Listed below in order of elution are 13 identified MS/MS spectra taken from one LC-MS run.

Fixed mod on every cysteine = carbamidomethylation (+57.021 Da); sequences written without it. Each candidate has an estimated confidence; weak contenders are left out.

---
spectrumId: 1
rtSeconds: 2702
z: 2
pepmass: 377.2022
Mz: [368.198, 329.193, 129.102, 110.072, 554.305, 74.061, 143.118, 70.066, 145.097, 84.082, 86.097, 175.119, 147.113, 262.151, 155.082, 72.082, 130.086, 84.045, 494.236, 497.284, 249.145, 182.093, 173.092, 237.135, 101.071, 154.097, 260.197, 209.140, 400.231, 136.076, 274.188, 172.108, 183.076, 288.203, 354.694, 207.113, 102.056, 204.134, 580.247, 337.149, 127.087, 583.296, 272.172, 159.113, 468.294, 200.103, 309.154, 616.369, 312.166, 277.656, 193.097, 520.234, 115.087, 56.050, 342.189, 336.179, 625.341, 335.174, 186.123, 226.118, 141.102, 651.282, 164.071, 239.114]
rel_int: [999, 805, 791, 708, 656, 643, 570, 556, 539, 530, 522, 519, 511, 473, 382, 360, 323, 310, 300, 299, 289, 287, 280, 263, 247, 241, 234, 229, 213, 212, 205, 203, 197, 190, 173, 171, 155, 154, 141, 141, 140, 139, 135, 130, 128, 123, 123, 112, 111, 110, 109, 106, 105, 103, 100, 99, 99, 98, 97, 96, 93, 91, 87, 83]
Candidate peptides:
1. QAGPAPGR - good, 90%
Modified residues: none; Elemental formula: C31H52N12O10; Theoretical neutral mass: 752.3929 Da; Backbone bonds with an ion: 6 of 7
Labelled peaks: 70.066 is P immonium, 84.045 is Q-17 immonium, 101.071 is a1, 172.108 is a2, 175.119 is y1, 182.093 is b2-18, 183.076 is b2-17, 200.103 is b2, 226.118 is AGP internal, 239.114 is b3-18, 249.145 is y5(2+), 277.656 is y6(2+), 312.166 is y3-17, 329.193 is y3, 337.149 is b4-17, 368.198 is precursor-18(2+), 400.231 is y4, 497.284 is y5, 554.305 is y6, 625.341 is y7

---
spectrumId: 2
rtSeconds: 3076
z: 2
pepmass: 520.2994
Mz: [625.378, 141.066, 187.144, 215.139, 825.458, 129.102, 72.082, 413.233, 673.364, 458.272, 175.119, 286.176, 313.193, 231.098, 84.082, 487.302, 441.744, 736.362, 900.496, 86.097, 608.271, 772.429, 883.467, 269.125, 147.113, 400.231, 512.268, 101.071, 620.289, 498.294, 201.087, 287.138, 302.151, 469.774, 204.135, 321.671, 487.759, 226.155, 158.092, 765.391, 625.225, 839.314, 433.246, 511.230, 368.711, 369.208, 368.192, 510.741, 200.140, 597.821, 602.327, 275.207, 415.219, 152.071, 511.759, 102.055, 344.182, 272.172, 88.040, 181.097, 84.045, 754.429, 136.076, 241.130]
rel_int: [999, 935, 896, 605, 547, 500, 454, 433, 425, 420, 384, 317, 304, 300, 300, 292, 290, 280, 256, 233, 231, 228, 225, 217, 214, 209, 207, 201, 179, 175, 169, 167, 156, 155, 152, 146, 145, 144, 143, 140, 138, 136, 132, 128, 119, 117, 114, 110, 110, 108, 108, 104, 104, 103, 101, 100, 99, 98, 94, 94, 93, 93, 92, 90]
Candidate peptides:
1. TLAEPKPQR - firm, 99%
Modified residues: none; Elemental formula: C45H78N14O14; Theoretical neutral mass: 1038.5822 Da; Backbone bonds with an ion: 7 of 8
Labelled peaks: 84.045 is E-18 immonium, 84.082 is K-17 immonium, 86.097 is L/I immonium, 101.071 is Q immonium, 102.055 is E immonium, 158.092 is y1-17, 175.119 is y1, 187.144 is a2, 215.139 is b2, 286.176 is b3, 313.193 is y5(2+), 368.711 is y6-18(2+), 400.231 is y3, 413.233 is y7(2+), 415.219 is b4, 433.246 is b8(2+), 469.774 is y8(2+), 512.268 is b5, 625.378 is y5, 825.458 is y7

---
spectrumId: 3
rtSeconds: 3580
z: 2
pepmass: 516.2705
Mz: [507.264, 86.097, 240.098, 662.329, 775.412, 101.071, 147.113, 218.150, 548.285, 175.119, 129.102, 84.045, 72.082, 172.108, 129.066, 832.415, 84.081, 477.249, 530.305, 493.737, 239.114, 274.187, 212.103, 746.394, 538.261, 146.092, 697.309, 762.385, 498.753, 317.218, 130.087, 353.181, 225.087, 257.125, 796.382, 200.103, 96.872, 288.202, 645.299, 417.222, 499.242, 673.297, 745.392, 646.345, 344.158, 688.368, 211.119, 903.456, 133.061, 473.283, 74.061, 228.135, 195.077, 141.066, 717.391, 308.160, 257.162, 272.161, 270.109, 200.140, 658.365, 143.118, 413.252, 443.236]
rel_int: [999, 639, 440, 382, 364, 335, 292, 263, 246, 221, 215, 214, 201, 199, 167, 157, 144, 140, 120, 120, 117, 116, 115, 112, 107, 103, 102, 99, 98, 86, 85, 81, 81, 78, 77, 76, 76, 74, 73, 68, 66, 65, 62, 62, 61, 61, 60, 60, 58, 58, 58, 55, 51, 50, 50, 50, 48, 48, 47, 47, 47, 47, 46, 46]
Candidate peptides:
1. QQLNACVAK - firm, 99%
Modified residues: only the fixed ones; Elemental formula: C42H74N14O14S; Theoretical neutral mass: 1030.5230 Da; Backbone bonds with an ion: 7 of 8
Labelled peaks: 72.082 is V immonium, 84.045 is Q-17 immonium, 84.081 is K-17 immonium, 86.097 is L/I immonium, 101.071 is a1, 129.102 is y1-18, 130.087 is y1-17, 147.113 is y1, 200.140 is y2-18, 218.150 is y2, 228.135 is LN internal, 239.114 is b2-18, 240.098 is b2-17, 257.125 is b2, 317.218 is y3, 353.181 is b3-17, 477.249 is y4, 507.264 is precursor-18(2+), 538.261 is b5-17, 548.285 is y5, 645.299 is y6-17, 662.329 is y6, 697.309 is b6-18, 775.412 is y7, 796.382 is b7-18

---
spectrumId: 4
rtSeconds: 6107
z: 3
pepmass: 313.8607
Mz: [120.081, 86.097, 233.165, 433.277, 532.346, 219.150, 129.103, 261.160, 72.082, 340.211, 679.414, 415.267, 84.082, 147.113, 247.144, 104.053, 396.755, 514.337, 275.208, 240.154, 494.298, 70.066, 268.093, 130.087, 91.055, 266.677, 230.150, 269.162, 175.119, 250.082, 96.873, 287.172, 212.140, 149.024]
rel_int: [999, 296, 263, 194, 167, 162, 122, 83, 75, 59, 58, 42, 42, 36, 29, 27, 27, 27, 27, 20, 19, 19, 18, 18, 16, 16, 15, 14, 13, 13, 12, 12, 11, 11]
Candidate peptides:
1. FLFVGTKK - firm, 99%
Modified residues: none; Elemental formula: C47H74N10O10; Theoretical neutral mass: 938.5589 Da; Backbone bonds with an ion: 6 of 7
Labelled peaks: 72.082 is V immonium, 84.082 is K-17 immonium, 86.097 is L/I immonium, 120.081 is F immonium, 129.103 is y1-18, 130.087 is y1-17, 147.113 is y1, 212.140 is TK-18 internal, 219.150 is FV-28 internal, 230.150 is TK internal, 233.165 is a2, 247.144 is FV internal, 261.160 is b2, 266.677 is y5(2+), 269.162 is GTK-18 internal, 275.208 is y2, 287.172 is GTK internal, 340.211 is y6(2+), 396.755 is y7(2+), 415.267 is y4-18, 433.277 is y4, 514.337 is y5-18, 532.346 is y5, 679.414 is y6

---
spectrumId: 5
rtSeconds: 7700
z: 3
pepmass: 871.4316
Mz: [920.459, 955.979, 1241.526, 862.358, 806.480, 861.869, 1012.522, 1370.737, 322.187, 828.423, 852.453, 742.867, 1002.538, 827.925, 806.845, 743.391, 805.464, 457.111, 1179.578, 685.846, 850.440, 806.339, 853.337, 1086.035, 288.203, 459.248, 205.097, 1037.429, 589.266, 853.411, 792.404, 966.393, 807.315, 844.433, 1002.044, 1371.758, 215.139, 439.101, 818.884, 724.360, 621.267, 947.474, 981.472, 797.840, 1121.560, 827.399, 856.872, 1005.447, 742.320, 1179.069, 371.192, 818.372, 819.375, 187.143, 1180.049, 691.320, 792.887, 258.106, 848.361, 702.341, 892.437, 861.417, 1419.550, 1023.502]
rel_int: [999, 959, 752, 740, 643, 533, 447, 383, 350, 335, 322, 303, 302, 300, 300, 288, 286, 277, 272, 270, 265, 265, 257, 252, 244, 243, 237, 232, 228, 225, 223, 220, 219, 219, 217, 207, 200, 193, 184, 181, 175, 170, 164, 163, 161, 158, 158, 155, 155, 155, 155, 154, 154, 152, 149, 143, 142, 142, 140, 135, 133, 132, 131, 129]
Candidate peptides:
1. AALDAM[Oxidation]LAGQAVNPEQRPSVGCNVK - good, 90%
Modified residues: oxidation on M6; Elemental formula: C108H182N34O37S2; Theoretical neutral mass: 2611.2847 Da; Backbone bonds with an ion: 10 of 24
Labelled peaks: 371.192 is b4, 589.266 is b6, 685.846 is y12(2+), 702.341 is b7, 742.867 is y13(2+), 792.404 is y14(2+), 827.925 is y15(2+), 828.423 is y15(2+)+i, 920.459 is y17(2+), 947.474 is y18-17(2+), 955.979 is y18(2+), 1012.522 is y19(2+), 1086.035 is y20(2+), 1121.560 is y21(2+), 1179.069 is y22(2+), 1179.578 is y22(2+)+i

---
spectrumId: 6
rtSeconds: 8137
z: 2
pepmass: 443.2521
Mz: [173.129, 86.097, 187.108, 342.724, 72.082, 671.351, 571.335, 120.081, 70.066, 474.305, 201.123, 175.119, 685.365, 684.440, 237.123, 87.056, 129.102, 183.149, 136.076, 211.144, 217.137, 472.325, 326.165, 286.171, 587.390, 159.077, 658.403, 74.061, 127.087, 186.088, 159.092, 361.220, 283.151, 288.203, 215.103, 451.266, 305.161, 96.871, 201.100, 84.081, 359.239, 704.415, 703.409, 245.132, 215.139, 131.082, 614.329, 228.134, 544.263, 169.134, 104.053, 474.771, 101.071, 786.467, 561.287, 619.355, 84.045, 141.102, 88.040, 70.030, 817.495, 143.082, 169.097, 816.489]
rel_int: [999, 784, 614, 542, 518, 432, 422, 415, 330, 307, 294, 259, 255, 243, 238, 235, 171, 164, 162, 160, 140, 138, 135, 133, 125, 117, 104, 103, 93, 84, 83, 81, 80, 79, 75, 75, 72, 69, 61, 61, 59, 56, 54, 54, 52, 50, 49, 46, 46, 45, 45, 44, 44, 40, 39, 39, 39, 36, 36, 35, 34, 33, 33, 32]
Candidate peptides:
1. SLNPWLR - good, 90%
Modified residues: none; Elemental formula: C41H64N12O10; Theoretical neutral mass: 884.4868 Da; Backbone bonds with an ion: 4 of 6
Labelled peaks: 70.066 is P immonium, 86.097 is L/I immonium, 87.056 is N immonium, 159.092 is W immonium, 173.129 is a2, 175.119 is y1, 201.123 is b2, 286.171 is y4(2+), 288.203 is y2, 571.335 is y4

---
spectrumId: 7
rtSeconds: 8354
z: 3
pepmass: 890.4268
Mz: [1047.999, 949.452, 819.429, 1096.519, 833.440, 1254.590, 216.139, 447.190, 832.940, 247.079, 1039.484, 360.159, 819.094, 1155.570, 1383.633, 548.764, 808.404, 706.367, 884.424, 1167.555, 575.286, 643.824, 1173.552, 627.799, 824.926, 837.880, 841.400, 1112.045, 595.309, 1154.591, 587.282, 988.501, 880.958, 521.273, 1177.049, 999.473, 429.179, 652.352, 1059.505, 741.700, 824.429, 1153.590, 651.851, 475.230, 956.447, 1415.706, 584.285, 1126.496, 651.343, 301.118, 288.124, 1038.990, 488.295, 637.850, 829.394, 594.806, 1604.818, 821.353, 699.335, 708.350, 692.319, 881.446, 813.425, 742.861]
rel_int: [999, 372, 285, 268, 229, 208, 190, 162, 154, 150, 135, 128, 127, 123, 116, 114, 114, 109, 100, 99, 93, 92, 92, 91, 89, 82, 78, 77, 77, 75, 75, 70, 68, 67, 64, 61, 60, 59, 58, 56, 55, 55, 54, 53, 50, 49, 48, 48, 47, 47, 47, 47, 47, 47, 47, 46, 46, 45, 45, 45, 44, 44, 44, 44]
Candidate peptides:
1. MDLSKPSTQANLESAFGGESMANRK - firm, 99%
Modified residues: none; Elemental formula: C110H181N33O40S2; Theoretical neutral mass: 2668.2585 Da; Backbone bonds with an ion: 15 of 24
Labelled peaks: 360.159 is b3, 429.179 is b4-18, 447.190 is b4, 475.230 is y9(2+), 488.295 is y4, 548.764 is y10(2+), 575.286 is b5, 584.285 is y11(2+), 587.282 is b11(2+), 627.799 is y12(2+), 643.824 is b12(2+), 692.319 is y13(2+), 699.335 is b13-18(2+), 706.367 is y6, 708.350 is b13(2+), 742.861 is b14-18(2+), 808.404 is y23(3+), 841.400 is y16(2+), 884.424 is precursor-18(3+), 949.452 is y9, 999.473 is y19(2+), 1038.990 is y20-18(2+), 1039.484 is y20-17(2+), 1047.999 is y20(2+), 1059.505 is b10, 1096.519 is y10, 1112.045 is y21(2+), 1155.570 is y22(2+), 1167.555 is y11, 1173.552 is b11, 1254.590 is y12, 1383.633 is y13

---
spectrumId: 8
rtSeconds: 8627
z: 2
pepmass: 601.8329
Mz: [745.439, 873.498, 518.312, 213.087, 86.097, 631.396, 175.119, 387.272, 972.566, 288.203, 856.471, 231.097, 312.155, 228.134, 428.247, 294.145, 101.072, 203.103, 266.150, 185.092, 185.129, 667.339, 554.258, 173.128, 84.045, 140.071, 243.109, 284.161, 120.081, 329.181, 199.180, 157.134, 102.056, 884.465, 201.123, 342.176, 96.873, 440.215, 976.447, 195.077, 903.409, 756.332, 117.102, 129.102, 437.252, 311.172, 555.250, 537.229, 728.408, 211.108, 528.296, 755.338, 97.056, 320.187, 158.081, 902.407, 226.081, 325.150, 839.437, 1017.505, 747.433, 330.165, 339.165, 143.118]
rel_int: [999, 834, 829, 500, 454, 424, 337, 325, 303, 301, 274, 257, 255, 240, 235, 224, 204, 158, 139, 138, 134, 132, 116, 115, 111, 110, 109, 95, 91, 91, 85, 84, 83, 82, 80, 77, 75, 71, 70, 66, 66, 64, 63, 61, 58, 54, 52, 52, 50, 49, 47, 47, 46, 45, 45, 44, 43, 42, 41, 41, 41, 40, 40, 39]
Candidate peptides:
1. ETVQNIMVLR - firm, 99%
Modified residues: none; Elemental formula: C51H91N15O16S; Theoretical neutral mass: 1201.6489 Da; Backbone bonds with an ion: 8 of 9
Labelled peaks: 84.045 is E-18 immonium, 86.097 is L/I immonium, 101.072 is Q immonium, 102.056 is a1, 173.128 is TV-28 internal, 175.119 is y1, 201.123 is TV internal, 203.103 is a2, 213.087 is b2-18, 228.134 is VQ internal, 231.097 is b2, 243.109 is QN internal, 288.203 is y2, 311.172 is TVQ-18 internal, 312.155 is b3-18, 329.181 is TVQ internal, 330.165 is b3, 342.176 is VQN internal, 387.272 is y3, 437.252 is y7(2+), 440.215 is b4-18, 518.312 is y4, 554.258 is b5-18, 631.396 is y5, 667.339 is b6-18, 728.408 is y6-17, 745.439 is y6, 856.471 is y7-17, 873.498 is y7, 972.566 is y8

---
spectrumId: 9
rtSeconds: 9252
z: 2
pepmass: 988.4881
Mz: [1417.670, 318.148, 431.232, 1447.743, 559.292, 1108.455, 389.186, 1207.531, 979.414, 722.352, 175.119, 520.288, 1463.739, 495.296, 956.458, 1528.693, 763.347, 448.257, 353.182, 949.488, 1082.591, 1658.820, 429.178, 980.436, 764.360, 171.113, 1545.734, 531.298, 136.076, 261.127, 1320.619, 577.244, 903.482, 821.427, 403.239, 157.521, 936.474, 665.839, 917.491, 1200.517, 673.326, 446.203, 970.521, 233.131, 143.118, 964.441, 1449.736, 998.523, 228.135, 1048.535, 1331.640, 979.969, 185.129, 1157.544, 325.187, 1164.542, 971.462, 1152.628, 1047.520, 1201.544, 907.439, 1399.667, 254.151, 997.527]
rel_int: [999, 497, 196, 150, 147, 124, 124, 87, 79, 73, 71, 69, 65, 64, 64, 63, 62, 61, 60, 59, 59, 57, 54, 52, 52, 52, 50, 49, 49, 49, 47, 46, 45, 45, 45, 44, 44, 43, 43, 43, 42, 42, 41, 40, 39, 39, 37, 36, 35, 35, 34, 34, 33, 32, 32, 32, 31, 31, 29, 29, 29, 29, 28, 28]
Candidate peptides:
1. GLM[Oxidation]LQPIVESESVDEDAK - good, 90%
Modified residues: oxidation on M3; Elemental formula: C83H138N20O33S; Theoretical neutral mass: 1974.9456 Da; Backbone bonds with an ion: 10 of 17
Labelled peaks: 143.118 is a2, 171.113 is b2, 233.131 is LM[Oxidation]-28 internal, 254.151 is b3-64, 261.127 is LM[Oxidation] internal, 318.148 is b3, 389.186 is M[Oxidation]LQ internal, 403.239 is a4, 431.232 is b4, 495.296 is b5-64, 531.298 is a5, 559.292 is b5, 577.244 is y5, 763.347 is y7, 764.360 is y14-18(2+), 979.414 is y9, 979.969 is precursor-17(2+), 997.527 is b9, 1108.455 is y10, 1207.531 is y11, 1320.619 is y12, 1399.667 is y13-18, 1417.670 is y13, 1528.693 is y14-17, 1545.734 is y14, 1658.820 is y15

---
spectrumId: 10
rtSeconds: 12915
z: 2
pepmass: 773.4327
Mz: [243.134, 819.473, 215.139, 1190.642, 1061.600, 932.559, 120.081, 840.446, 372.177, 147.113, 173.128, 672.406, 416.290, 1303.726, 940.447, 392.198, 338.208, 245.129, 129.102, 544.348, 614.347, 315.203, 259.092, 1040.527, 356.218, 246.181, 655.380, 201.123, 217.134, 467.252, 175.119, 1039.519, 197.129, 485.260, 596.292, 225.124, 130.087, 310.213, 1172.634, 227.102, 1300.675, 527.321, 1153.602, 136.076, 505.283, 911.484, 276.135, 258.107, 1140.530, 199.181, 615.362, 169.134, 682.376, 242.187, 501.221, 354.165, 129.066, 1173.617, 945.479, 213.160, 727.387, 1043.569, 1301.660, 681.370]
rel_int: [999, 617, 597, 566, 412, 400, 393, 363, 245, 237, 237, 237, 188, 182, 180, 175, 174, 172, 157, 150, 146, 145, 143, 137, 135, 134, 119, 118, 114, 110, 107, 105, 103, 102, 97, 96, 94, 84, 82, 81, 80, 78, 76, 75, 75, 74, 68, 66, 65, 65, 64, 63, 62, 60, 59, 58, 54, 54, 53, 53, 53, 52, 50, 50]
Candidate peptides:
1. ELIEELFQQGLVK - firm, 99%
Modified residues: none; Elemental formula: C71H116N16O22; Theoretical neutral mass: 1544.8450 Da; Backbone bonds with an ion: 10 of 12
Labelled peaks: 120.081 is F immonium, 129.102 is y1-18, 130.087 is y1-17, 147.113 is y1, 213.160 is LV internal, 215.139 is a2, 225.124 is b2-18, 243.134 is b2, 246.181 is y2, 259.092 is EE internal, 276.135 is FQ internal, 338.208 is b3-18, 354.165 is IEE-18 internal, 356.218 is b3, 372.177 is IEE internal, 416.290 is y4, 467.252 is b4-18, 485.260 is b4, 527.321 is y5-17, 544.348 is y5, 596.292 is b5-18, 655.380 is y6-17, 672.406 is y6, 727.387 is b6, 819.473 is y7, 932.559 is y8, 1061.600 is y9, 1172.634 is y10-18, 1173.617 is y10-17, 1190.642 is y10, 1300.675 is b11, 1303.726 is y11

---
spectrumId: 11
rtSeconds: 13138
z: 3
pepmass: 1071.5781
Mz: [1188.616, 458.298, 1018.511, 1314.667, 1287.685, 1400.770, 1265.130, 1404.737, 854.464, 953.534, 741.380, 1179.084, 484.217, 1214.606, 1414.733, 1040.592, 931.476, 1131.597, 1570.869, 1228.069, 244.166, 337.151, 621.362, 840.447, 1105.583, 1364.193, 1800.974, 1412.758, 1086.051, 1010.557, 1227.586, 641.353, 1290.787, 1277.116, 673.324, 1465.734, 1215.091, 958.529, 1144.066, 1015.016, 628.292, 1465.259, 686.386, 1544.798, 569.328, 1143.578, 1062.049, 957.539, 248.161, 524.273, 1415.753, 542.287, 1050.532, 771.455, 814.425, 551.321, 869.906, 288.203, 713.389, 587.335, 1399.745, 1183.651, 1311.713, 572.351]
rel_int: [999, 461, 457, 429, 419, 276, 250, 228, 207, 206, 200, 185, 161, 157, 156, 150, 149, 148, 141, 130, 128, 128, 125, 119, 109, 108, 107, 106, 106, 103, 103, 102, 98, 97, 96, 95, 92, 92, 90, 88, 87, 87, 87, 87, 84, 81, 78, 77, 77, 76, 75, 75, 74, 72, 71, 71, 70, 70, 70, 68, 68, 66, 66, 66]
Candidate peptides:
1. AGKLPADAQFALQTPVTVGELENQLYPITK - good, 90%
Modified residues: none; Elemental formula: C146H234N36O45; Theoretical neutral mass: 3211.7129 Da; Backbone bonds with an ion: 8 of 29
Labelled peaks: 248.161 is y2, 458.298 is y4, 621.362 is y5, 958.529 is y8-18, 1105.583 is y9, 1183.651 is b12, 1287.685 is b25-18(2+), 1311.713 is b13, 1404.737 is y12, 1412.758 is b14, 1800.974 is y16

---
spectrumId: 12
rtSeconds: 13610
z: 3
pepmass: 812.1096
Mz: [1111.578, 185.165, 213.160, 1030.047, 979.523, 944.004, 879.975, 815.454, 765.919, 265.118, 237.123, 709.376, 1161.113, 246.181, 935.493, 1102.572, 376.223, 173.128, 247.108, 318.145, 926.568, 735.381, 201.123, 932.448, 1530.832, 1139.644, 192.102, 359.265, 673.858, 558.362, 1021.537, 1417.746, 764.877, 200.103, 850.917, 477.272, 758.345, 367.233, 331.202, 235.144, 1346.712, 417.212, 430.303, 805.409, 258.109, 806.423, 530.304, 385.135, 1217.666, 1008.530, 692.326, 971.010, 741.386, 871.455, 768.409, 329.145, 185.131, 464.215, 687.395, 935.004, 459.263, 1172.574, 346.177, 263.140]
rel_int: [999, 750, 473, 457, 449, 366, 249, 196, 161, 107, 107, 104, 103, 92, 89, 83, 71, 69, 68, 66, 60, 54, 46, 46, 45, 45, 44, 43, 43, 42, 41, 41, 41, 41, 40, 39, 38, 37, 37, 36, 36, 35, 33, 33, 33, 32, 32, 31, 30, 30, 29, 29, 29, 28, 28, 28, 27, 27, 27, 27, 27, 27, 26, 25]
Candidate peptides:
1. IVYTAQEVLAETCRLEQALVK - firm, 99%
Modified residues: only the fixed ones; Elemental formula: C107H180N28O34S; Theoretical neutral mass: 2433.2937 Da; Backbone bonds with an ion: 15 of 20
Labelled peaks: 185.165 is a2, 200.103 is AQ internal, 213.160 is b2, 235.144 is VY-28 internal, 237.123 is YT-28 internal, 246.181 is y2, 247.108 is YT-18 internal, 258.109 is QE internal, 263.140 is VY internal, 265.118 is YT internal, 329.145 is AQE internal, 359.265 is y3, 376.223 is b3, 430.303 is y4, 459.263 is b4-18, 464.215 is YTAQ internal, 477.272 is b4, 558.362 is y5, 673.858 is y11(2+), 709.376 is y12(2+), 741.386 is y19(3+), 765.919 is y13(2+), 805.409 is b7, 806.423 is precursor-17(3+), 815.454 is y14(2+), 871.455 is y15-17(2+), 879.975 is y15(2+), 935.004 is y16-18(2+), 935.493 is y16-17(2+), 944.004 is y16(2+), 971.010 is y17-17(2+), 979.523 is y17(2+), 1021.537 is y18-17(2+), 1030.047 is y18(2+), 1102.572 is y19-18(2+), 1111.578 is y19(2+), 1161.113 is y20(2+), 1217.666 is y10, 1346.712 is y11, 1417.746 is y12, 1530.832 is y13

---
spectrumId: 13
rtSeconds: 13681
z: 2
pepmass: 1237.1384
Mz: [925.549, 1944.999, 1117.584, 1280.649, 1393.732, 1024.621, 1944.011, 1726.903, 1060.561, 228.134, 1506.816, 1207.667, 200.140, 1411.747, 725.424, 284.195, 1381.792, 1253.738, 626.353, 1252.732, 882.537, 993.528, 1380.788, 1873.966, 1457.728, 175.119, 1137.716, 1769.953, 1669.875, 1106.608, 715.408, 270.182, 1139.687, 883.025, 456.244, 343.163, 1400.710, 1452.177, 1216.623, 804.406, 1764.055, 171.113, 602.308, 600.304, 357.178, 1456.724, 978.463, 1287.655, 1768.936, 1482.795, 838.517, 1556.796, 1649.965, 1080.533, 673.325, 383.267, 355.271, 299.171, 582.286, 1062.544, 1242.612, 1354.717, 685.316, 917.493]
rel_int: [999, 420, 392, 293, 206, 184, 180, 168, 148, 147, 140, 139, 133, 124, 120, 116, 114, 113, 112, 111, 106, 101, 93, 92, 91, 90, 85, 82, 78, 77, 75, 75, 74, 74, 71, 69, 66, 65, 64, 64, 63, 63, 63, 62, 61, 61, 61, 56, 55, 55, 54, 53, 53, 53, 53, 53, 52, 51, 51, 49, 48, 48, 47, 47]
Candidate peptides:
1. GLETGAAFGYLLYGPFTICGPLR - firm, 98%
Modified residues: only the fixed ones; Elemental formula: C116H173N27O31S; Theoretical neutral mass: 2472.2512 Da; Backbone bonds with an ion: 12 of 22
Labelled peaks: 171.113 is b2, 175.119 is y1, 582.286 is b7-18, 600.304 is b7, 602.308 is y5, 1060.561 is y9, 1080.533 is b11, 1117.584 is y10, 1280.649 is y11, 1393.732 is y12, 1506.816 is y13, 1669.875 is y14, 1726.903 is y15, 1873.966 is y16, 1944.999 is y17

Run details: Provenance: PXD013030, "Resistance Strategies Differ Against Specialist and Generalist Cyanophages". The sample: organism: Synechococcus; treatment: cyanophage infection. Protein cleavage by trypsin. Instrument used: Q Exactive. Fragmentation used: HCD.